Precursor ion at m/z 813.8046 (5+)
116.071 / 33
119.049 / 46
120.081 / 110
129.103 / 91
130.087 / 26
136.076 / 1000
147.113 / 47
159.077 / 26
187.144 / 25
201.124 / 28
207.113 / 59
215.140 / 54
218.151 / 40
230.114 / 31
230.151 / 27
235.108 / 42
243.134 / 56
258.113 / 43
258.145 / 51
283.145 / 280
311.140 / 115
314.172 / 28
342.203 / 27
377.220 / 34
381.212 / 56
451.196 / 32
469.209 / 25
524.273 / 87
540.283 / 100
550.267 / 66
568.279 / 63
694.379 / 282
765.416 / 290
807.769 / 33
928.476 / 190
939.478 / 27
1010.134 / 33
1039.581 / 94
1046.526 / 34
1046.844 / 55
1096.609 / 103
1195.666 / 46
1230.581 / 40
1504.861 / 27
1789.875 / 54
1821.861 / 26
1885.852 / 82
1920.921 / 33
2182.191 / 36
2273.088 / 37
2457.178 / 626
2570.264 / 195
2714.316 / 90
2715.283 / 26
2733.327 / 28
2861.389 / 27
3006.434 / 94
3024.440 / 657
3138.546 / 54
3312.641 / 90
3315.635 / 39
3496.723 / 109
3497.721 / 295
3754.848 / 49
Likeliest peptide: YFTGVPSPVKRPEDTDMVIFRENTEDIYAGIE(me)YAK
Confidence: weak
Matched peaks: 136.08: imm(Y) | 3024.44: b26 | 3497.72: y30 | 765.42: y7 | 694.38: y6 | 283.15: a2 | 928.48: y8 | 311.14: b2 | 120.08: imm(F) | 540.28: a5 | 3006.43: b26-H2O | 129.10: y1-H2O | 524.27: y4 | 550.27: b5-H2O | 568.28: b5 | 207.11: YA-CO internal | 381.21: y3 | 1789.88: b16 | 258.15: TGV internal | 3754.85: y33 | 147.11: y1 | 235.11: YA internal | 218.15: y2 | 1046.53: b27 3+ | 1920.92: b17 | 451.20: b4-H2O | 201.12: y2-NH3 | 314.17: GIE(me) internal | 159.08: TG internal | 130.09: y1-NH3 | 469.21: b4

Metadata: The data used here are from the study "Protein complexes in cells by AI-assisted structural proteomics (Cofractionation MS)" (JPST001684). Derived from Bacillus subtilis subsp. subtilis str. 168. Sample conditions: strain: 168. Protease for the digest: trypsin. Spectra were acquired on Q Exactive.